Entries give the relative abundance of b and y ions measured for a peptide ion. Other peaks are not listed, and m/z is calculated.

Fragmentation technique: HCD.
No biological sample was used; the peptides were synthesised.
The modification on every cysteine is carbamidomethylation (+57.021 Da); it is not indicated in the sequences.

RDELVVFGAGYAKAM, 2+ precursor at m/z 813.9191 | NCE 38
1044.547 [1000] b(10)+; 712.399 [724] b(6)+
1207.611 [398] b(11)+; 349.190 [373] y(3)+
613.330 [359] b(5)+; 1278.648 [319] b(12)+
916.489 [298] b(8)+; 739.394 [256] b(14)++
458.748 [234] b(8)++; 987.526 [214] b(9)+
859.467 [210] b(7)+; 150.058 [190] y(1)+
401.178 [144] b(3)+; 514.262 [140] b(4)+
272.135 [124] b(2)+; 420.228 [94] y(4)+
430.237 [90] b(7)++

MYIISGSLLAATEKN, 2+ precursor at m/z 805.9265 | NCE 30
295.111 [1000] b(2)+; 408.195 [472] b(3)+
1090.574 [396] y(11)+; 1203.658 [237] y(12)+
1003.542 [176] y(10)+; 633.320 [142] y(6)+
562.283 [131] y(5)+; 491.246 [117] y(4)+
261.156 [95] y(2)+; 746.404 [84] y(7)+
1316.742 [77] y(13)+; 946.520 [48] y(9)+
390.198 [46] y(3)+; 859.488 [36] y(8)+
521.279 [36] b(4)+; 133.061 [27] y(1)+
752.365 [21] b(7)+; 865.449 [16] b(8)+
608.311 [13] b(5)+; 1479.805 [12] y(14)+

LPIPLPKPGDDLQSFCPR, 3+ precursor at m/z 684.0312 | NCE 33
211.144 [1000] b(2)+; 758.864 [668] y(13)++
1291.574 [668] y(11)+; 863.933 [628] y(15)++
646.290 [476] y(11)++; 666.303 [247] y(5)+
794.361 [155] y(6)+; 324.228 [148] b(3)+
907.445 [97] y(7)+; 920.475 [96] y(16)++
815.406 [93] y(14)++; 710.338 [89] y(12)++
1022.472 [83] y(8)+; 1516.721 [80] y(13)+
579.271 [76] y(4)+; 272.172 [71] y(2)+
432.202 [70] y(3)+; 1194.521 [43] y(10)+
421.281 [33] b(4)+; 1137.499 [24] y(9)+
1419.669 [24] y(12)+; 969.001 [21] y(17)++
175.119 [15] y(1)+; 1143.641 [15] b(11)+
534.365 [15] b(5)+; 572.324 [7] b(11)++
1256.725 [5] b(12)+; 397.684 [5] y(6)++

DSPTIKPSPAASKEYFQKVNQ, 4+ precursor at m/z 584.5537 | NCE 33
147.076 [1000] y(1)+; 847.431 [635] y(15)++
203.066 [471] b(2)+; 755.388 [432] y(13)++
261.119 [430] y(2)+; 711.716 [429] y(19)+++
503.928 [425] y(13)+++; 671.344 [280] y(11)++
616.341 [256] y(5)+; 706.862 [244] y(12)++
679.365 [242] y(18)+++; 763.410 [240] y(6)+
488.283 [210] y(4)+; 607.988 [207] y(16)+++
911.478 [184] y(16)++; 926.473 [173] y(7)+
635.825 [133] y(10)++; 1055.516 [131] y(8)+
360.188 [107] y(3)+; 798.904 [83] y(14)++
692.365 [82] b(19)+++; 592.309 [65] y(9)++
730.379 [58] b(20)+++; 424.219 [47] y(10)+++

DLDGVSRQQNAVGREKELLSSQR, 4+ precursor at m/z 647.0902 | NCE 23
786.414 [1000] y(21)+++; 696.042 [250] y(18)+++
748.072 [212] y(20)+++; 229.118 [185] b(2)+
590.326 [152] y(5)+; 729.065 [78] y(19)+++
477.242 [60] y(4)+; 344.145 [51] b(3)+
175.119 [45] y(1)+; 628.317 [39] b(17)+++
592.786 [38] b(11)++; 651.860 [38] y(11)++
857.963 [35] y(15)++; 877.451 [27] b(16)++
703.706 [27] b(19)+++; 666.012 [25] b(18)+++
667.031 [24] y(17)+++; 401.167 [23] b(4)+
500.235 [22] b(5)+; 500.246 [22] b(9)++